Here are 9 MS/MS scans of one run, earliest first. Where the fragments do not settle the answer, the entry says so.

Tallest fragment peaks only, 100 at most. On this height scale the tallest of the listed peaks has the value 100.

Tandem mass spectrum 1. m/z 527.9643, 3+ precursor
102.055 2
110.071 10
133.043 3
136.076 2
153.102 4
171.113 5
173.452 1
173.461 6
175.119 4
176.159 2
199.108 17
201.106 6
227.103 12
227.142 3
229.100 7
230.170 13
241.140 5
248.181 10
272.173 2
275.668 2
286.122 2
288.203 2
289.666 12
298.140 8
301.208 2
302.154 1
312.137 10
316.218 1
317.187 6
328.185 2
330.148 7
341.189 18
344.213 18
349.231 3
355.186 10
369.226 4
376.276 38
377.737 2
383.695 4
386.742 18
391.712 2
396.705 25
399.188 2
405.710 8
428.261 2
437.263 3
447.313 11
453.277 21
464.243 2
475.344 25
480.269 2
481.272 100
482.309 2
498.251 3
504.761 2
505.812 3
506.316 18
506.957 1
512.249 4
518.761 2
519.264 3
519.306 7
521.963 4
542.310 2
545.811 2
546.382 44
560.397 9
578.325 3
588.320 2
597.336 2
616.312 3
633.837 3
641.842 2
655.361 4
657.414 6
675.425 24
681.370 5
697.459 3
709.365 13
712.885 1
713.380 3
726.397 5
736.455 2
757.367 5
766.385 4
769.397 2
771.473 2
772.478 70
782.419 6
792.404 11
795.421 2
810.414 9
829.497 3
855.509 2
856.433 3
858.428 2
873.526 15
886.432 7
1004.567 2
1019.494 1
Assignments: 376.28 is y1 +K[TMT6plex], 475.34 is y2 +V, 546.38 is y3 +A, 675.43 is y4 +E, 772.48 is y5 +P, 386.74 is y5++, 873.53 is y6 +T, 437.26 is y6++, 1004.57 is y7 +M, 344.21 is b1 +[TMT6plex]-N, 481.27 is b2 +H, 241.14 is b2++, 578.33 is b3 +P, 289.67 is b3++, 709.37 is b4 +M, 355.19 is b4++, 810.41 is b5 +T, 405.71 is b5++, 518.76 is b7++ +PE, 657.41 is y4-H2O, 377.74 is y5-H2O++, 855.51 is y6-H2O, 428.26 is y6-H2O++, 542.31 is y8-H2O++, 464.24 is b2-NH3, 792.40 is b5-H2O, 396.71 is b5-H2O++, 316.22 is a1, 453.28 is a2, 681.37 is a4, 782.42 is a5, 521.96 is p-H2O+++, 171.11 is internal AV, 199.11 is internal TP, 201.11 is internal PM-CO, 227.10 is internal PE, 229.10 is internal PM, 298.14 is internal PEA, 312.14 is internal PMT-H2O, 330.15 is internal PMT, 399.19 is internal TPEA, 102.06 is E immonium, 110.07 is H immonium, 230.17 is whole tag, 519.26 is b7++ M+1
Plausible peptides:
  [TMT6plex]-NHPMTPEAVK[TMT6plex] | 99%
PTMs: a TMT 6/10/11-plex tag on the N-terminus and a TMT 6/10/11-plex tag on K10; Calculated mass: 1580.8750 Da; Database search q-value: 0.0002; From protein: Peroxisomal multifunctional enzyme type 2 (HSD17B4, P51659); Neutral mass: 1580.871 Da; Order taken from the database: none

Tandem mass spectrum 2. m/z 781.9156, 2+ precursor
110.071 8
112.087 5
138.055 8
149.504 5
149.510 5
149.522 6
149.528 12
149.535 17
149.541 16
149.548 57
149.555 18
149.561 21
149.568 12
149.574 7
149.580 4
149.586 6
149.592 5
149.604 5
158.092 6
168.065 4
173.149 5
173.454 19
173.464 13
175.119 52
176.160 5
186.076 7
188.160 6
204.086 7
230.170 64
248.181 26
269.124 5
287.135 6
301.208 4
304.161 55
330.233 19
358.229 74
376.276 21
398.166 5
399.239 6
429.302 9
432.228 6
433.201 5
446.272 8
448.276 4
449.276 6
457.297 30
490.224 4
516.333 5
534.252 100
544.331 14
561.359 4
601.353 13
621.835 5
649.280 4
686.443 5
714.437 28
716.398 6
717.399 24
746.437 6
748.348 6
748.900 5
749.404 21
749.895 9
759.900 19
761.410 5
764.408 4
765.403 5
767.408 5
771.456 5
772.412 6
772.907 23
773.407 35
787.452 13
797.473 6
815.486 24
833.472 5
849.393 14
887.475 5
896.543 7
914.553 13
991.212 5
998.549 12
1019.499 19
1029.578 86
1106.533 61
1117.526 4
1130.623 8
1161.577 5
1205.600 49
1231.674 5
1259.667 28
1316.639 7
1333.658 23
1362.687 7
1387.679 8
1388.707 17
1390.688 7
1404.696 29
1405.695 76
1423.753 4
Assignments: 175.12 is y1 +R, 304.16 is y2 +E, 433.20 is y3 +E, 534.25 is y4 +T, 649.28 is y5 +D, 748.35 is y6 +V, 849.39 is y7 +T, 1019.50 is y9 +GL, 1106.53 is y10 +S, 1205.60 is y11 +V, 358.23 is b1 +[TMT6plex]-Q, 457.30 is b2 +V, 544.33 is b3 +S, 601.35 is b4 +G, 714.44 is b5 +L, 815.49 is b6 +T, 914.55 is b7 +V, 1029.58 is b8 +D, 1130.62 is b9 +T, 1259.67 is b10 +E, 1388.71 is b11 +E, 158.09 is y1-NH3, 287.14 is y2-NH3, 797.47 is b6-H2O, 896.54 is b7-H2O, 330.23 is a1, 429.30 is a2, 516.33 is a3, 686.44 is a5, 1231.67 is a10, 772.91 is p-H2O++, 773.41 is p-NH3++, 112.09 is R-NH3 immonium, 230.17 is whole tag
Plausible peptides:
  [TMT6plex]-QVSGLTVDTEER | 99%
PTMs: a TMT 6/10/11-plex tag on the N-terminus; Calculated mass: 1561.8151 Da; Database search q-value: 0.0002; From protein: Eukaryotic translation initiation factor 4 gamma 3 (EIF4G3, O43432); Neutral mass: 1561.817 Da; Order taken from the database: none

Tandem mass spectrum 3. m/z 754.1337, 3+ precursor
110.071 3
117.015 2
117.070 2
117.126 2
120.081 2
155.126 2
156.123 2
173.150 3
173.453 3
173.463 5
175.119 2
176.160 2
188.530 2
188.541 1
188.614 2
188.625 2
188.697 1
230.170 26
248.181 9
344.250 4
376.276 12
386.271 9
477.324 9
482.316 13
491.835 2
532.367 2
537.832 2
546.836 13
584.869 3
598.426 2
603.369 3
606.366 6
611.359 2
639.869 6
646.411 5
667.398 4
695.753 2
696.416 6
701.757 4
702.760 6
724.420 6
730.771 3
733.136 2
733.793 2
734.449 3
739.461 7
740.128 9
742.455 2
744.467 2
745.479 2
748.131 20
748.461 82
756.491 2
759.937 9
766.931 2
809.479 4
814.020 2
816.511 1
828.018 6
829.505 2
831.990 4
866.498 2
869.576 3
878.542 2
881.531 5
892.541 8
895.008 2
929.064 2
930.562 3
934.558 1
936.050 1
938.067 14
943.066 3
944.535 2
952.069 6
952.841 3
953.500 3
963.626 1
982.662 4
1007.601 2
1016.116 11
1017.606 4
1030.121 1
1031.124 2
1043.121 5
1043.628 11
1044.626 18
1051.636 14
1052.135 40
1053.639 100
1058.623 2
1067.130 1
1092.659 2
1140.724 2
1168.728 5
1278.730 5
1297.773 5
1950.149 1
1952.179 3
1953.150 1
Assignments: 376.28 is y1 +K[TMT6plex], 477.32 is y2 +T, 606.37 is y3 +E, 963.63 is y4 +K[TMT6plex], 482.32 is y4++, 1092.66 is y5 +E, 546.84 is y5++, 611.36 is y6++ +E, 1278.73 is y7 +G, 639.87 is y7++, 696.42 is y8++ +I, 831.99 is y11++ +SAL, 881.53 is y12++ +V, 938.07 is y13++ +L, 386.27 is b1 +[TMT6plex]-R, 598.43 is b3 +LV, 756.49 is b5 +SA, 869.58 is b6 +L, 982.66 is b7 +I, 491.84 is b7++, 1168.73 is b9 +GE, 584.87 is b9++, 1297.77 is b10 +E, 828.02 is b11++ +K[TMT6plex], 892.54 is b12++ +E, 943.07 is b13++ +T, 537.83 is y5-H2O++, 929.06 is y13-H2O++, 739.46 is b5-NH3, 934.56 is b13-NH3++, 748.13 is p-H2O+++, 748.46 is p-NH3+++, 230.17 is whole tag
Plausible peptides:
  [TMT6plex]-RLVSALIGEEK[TMT6plex]ETK[TMT6plex] | 99%
PTMs: a TMT 6/10/11-plex tag on the N-terminus, a TMT 6/10/11-plex tag on K11 and a TMT 6/10/11-plex tag on K14; Calculated mass: 2259.3771 Da; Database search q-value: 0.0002; From protein: A-kinase anchor protein 4 (AKAP4, Q5JQC9); Neutral mass: 2259.379 Da; Order taken from the database: S4-A5
Apparently also in the isolation window: [TMT6plex]-YVNK[TMT6plex]EIQNAVNGVK[TMT6plex] (3+), giving 532.37 is y3, 646.41 is y4, 745.48 is y5, 816.51 is y6, 930.56 is y7, 1058.62 is y8

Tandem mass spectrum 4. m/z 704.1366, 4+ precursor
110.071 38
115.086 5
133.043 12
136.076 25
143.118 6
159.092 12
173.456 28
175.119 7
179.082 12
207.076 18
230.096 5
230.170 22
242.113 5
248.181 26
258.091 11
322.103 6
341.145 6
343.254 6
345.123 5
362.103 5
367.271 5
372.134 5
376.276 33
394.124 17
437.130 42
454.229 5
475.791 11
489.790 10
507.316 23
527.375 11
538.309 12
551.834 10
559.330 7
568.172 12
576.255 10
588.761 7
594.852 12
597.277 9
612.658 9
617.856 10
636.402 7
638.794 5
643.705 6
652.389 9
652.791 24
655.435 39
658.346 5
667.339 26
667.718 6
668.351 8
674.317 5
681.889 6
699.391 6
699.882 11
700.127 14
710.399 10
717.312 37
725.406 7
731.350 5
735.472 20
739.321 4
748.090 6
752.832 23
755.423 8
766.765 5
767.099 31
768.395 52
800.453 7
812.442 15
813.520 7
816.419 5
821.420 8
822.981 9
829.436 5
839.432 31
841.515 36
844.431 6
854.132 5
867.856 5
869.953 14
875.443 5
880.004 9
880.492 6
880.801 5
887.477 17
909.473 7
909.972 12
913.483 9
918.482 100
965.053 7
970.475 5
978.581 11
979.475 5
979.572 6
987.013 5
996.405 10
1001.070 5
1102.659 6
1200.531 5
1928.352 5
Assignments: 376.28 is y1 +K[TMT6plex], 367.27 is y2++ +K[TMT6plex], 617.86 is y6++, 681.89 is y7++ +Q, 755.42 is y8++ +F, 812.44 is y9++ +N, 869.95 is y10++ +D, 918.48 is y11++ +P, 612.66 is y11+++, 987.01 is y12++ +H, 658.35 is y12+++, 343.25 is b1 +[TMT6plex]-L, 527.38 is b3 +AL, 655.44 is b4 +Q, 841.52 is b5 +W, 978.58 is b6 +H, 489.79 is b6++, 1102.66 is y5-H2O, 551.83 is y5-H2O++, 909.47 is y11-H2O++, 909.97 is y11-NH3++, 813.52 is a5, 699.88 is p-NH3++++, 110.07 is H immonium, 159.09 is W immonium, 230.17 is whole tag, 700.13 is p-NH3++++ M+1
Plausible peptides:
  [TMT6plex]-LALQWHPDNFQNEEEK[TMT6plex]K[TMT6plex] | 99%
PTMs: a TMT 6/10/11-plex tag on the N-terminus, a TMT 6/10/11-plex tag on K16 and a TMT 6/10/11-plex tag on K17; Calculated mass: 2812.5117 Da; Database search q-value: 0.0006; From protein: DnaJ homolog subfamily C member 3 (DNAJC3, Q13217); Neutral mass: 2812.517 Da; Order taken from the database: A2-L3, N12-E15

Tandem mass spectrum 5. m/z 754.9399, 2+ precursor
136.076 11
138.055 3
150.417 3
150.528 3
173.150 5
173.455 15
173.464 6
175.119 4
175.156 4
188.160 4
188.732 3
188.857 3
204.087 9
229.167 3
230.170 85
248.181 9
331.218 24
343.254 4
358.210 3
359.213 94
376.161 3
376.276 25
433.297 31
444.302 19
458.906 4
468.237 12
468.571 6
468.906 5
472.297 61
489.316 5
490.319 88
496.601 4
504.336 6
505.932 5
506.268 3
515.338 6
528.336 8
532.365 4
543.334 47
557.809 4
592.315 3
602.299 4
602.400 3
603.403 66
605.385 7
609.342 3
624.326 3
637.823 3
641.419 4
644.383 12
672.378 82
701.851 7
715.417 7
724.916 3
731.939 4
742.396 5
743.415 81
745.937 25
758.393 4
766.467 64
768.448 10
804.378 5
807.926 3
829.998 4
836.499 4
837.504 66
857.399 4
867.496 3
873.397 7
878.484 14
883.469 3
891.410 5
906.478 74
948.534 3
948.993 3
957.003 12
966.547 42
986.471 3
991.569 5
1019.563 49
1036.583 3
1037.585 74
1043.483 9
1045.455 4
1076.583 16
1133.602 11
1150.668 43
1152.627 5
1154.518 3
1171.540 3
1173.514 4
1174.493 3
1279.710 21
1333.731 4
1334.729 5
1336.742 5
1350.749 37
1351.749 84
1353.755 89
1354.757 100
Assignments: 376.28 is y1 +K[TMT6plex], 433.30 is y2 +G, 490.32 is y3 +G, 603.40 is y4 +L, 766.47 is y5 +Y, 837.50 is y6 +A, 966.55 is y7 +E, 1037.59 is y8 +A, 1150.67 is y9 +I, 359.21 is b1 +[TMT6plex]-E, 472.30 is b2 +I, 543.33 is b3 +A, 672.38 is b4 +E, 743.42 is b5 +A, 906.48 is b6 +Y, 1019.56 is b7 +L, 1076.58 is b8 +G, 1133.60 is b9 +G, 948.53 is y7-H2O, 331.22 is a1, 444.30 is a2, 515.34 is a3, 644.38 is a4, 715.42 is a5, 878.48 is a6, 991.57 is a7, 745.94 is p-H2O++, 136.08 is Y immonium, 230.17 is whole tag
Plausible peptides:
  [TMT6plex]-EIAEAYLGGK[TMT6plex] | 99%
PTMs: a TMT 6/10/11-plex tag on the N-terminus and a TMT 6/10/11-plex tag on K10; Calculated mass: 1507.8652 Da; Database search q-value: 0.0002; From protein: Heat shock-related 70 kDa protein 2 (HSPA2, P54652); Neutral mass: 1507.865 Da; Order taken from the database: none

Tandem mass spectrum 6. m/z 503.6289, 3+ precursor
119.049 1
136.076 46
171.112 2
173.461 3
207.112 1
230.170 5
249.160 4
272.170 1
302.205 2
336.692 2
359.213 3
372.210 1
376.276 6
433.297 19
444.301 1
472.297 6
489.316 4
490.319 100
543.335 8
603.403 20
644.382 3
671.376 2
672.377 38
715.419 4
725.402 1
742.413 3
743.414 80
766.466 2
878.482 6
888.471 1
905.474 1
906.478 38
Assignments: 376.28 is y1 +K[TMT6plex], 433.30 is y2 +G, 490.32 is y3 +G, 603.40 is y4 +L, 302.21 is y4++, 766.47 is y5 +Y, 359.21 is b1 +[TMT6plex]-E, 472.30 is b2 +I, 543.34 is b3 +A, 672.38 is b4 +E, 743.41 is b5 +A, 906.48 is b6 +Y, 725.40 is b5-H2O, 888.47 is b6-H2O, 444.30 is a2, 644.38 is a4, 715.42 is a5, 878.48 is a6, 171.11 is internal LG, 136.08 is Y immonium, 230.17 is whole tag
Plausible peptides:
  [TMT6plex]-EIAEAYLGGK[TMT6plex] | 99%
PTMs: a TMT 6/10/11-plex tag on the N-terminus and a TMT 6/10/11-plex tag on K10; Calculated mass: 1507.8652 Da; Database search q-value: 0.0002; From protein: Heat shock-related 70 kDa protein 2 (HSPA2, P54652); Neutral mass: 1507.865 Da; Order taken from the database: none

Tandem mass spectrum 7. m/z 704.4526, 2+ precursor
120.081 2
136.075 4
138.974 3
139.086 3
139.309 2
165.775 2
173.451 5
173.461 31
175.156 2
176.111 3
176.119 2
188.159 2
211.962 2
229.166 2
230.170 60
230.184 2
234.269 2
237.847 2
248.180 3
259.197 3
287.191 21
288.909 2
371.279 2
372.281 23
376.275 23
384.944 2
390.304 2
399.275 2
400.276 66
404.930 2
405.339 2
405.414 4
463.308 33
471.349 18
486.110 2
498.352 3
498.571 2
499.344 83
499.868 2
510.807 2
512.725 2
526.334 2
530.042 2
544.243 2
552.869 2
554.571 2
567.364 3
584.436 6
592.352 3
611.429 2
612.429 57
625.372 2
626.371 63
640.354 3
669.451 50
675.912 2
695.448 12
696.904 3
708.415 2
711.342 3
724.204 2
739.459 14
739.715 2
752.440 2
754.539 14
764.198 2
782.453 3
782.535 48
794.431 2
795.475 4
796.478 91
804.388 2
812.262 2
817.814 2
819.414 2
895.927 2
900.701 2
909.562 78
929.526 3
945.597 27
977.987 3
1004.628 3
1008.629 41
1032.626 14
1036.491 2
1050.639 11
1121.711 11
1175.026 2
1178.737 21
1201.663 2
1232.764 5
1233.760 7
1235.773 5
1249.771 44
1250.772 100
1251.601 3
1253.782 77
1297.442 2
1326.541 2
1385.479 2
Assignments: 376.28 is y1 +K[TMT6plex], 463.31 is y2 +S, 626.37 is y3 +Y, 739.46 is y4 +I, 796.48 is y5 +G, 909.56 is y6 +L, 1008.63 is y7 +V, 1121.71 is y8 +L, 287.19 is b1 +[TMT6plex]-G, 400.28 is b2 +L, 499.34 is b3 +V, 612.43 is b4 +L, 669.45 is b5 +G, 782.54 is b6 +I, 945.60 is b7 +Y, 1032.63 is b8 +S, 259.20 is a1, 372.28 is a2, 471.35 is a3, 584.44 is a4, 754.54 is a6, 1004.63 is a8, 695.45 is p-H2O++, 136.08 is Y immonium, 230.17 is whole tag
Plausible peptides:
  [TMT6plex]-GLVLGIYSK[TMT6plex] | 99%
PTMs: a TMT 6/10/11-plex tag on the N-terminus and a TMT 6/10/11-plex tag on K9; Calculated mass: 1406.8903 Da; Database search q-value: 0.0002; From protein: Cytosol aminopeptidase (LAP3, P28838); Neutral mass: 1406.891 Da; Order taken from the database: none

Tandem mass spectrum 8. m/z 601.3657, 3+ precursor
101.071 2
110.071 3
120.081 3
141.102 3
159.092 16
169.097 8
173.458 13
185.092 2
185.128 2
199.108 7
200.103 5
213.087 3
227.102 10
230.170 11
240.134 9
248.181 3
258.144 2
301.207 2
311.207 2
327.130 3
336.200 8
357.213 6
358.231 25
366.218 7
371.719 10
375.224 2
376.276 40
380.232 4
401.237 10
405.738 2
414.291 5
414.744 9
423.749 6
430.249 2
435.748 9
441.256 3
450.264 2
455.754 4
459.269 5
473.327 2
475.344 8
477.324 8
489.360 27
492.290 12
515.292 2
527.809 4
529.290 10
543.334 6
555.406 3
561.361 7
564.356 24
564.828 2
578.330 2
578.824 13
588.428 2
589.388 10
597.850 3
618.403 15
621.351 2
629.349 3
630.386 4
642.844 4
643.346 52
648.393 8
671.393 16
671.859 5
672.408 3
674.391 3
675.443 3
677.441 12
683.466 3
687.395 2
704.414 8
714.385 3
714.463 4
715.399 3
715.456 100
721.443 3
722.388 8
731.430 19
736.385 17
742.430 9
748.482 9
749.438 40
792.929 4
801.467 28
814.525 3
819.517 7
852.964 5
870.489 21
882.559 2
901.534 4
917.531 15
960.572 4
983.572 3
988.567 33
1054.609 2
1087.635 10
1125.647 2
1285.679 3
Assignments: 376.28 is y1 +K[TMT6plex], 477.32 is y2 +T, 564.36 is y3 +S, 677.44 is y4 +L, 748.48 is y5 +A, 819.52 is y6 +A, 630.39 is y10++, 301.21 is b1 +[TMT6plex]-A, 430.25 is b2 +E, 543.33 is b3 +L, 671.39 is b4 +Q, 742.43 is b5 +A, 870.49 is b6 +Q, 983.57 is b7 +L, 1054.61 is b8 +A, 1125.65 is b9 +A, 101.07 is Q immonium, 230.17 is whole tag
Plausible peptides:
  [TMT6plex]-AELQAQLAALSTK[TMT6plex] | 99%
PTMs: a TMT 6/10/11-plex tag on the N-terminus and a TMT 6/10/11-plex tag on K13; Calculated mass: 1801.0715 Da; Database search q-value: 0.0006; From protein: Golgin subfamily A member 3 (GOLGA3, Q08378); Neutral mass: 1801.075 Da; Order taken from the database: none

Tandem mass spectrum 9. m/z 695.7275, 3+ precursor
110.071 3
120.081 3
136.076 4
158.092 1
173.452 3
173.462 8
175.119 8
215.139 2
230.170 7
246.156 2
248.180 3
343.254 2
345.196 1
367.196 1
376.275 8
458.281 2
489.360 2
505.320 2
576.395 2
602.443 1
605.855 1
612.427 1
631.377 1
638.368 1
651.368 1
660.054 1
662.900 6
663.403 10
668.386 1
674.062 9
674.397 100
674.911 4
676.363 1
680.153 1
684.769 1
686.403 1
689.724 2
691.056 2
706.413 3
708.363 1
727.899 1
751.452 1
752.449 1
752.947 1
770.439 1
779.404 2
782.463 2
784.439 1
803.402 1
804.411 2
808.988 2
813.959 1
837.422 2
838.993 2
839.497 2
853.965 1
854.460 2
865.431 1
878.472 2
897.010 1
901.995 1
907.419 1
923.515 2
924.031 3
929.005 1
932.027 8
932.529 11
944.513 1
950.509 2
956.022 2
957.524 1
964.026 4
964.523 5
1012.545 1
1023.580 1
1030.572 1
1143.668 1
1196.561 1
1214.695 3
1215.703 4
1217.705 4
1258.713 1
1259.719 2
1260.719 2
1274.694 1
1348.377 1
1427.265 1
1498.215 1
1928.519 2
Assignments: 175.12 is y1 +R, 631.38 is y5, 706.41 is y9++, 345.20 is b1 +[TMT6plex]-D, 458.28 is b2 +L, 837.42 is b5 +TDY, 950.51 is b6 +L, 727.90 is b8++ +M[Oxidation]K[TMT6plex], 784.44 is b9++ +I, 956.02 is b12++ +LTE, 158.09 is y1-NH3, 674.40 is p-CH4SO+++, 689.72 is p-H2O+++, 136.08 is Y immonium, 230.17 is whole tag
Plausible peptides:
  [TMT6plex]-DLTDYLM[Oxidation]K[TMT6plex]ILTER | 75%
Neutral mass: 2084.161 Da

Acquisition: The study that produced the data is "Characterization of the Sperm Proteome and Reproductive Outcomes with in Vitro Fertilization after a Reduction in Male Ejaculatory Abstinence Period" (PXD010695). This one is from Homo sapiens. The sample: material: sperm from semen; clinical group: normal. The peptides come from proteins digested with trypsin. MS/MS on Orbitrap Fusion, fragmentation by HCD.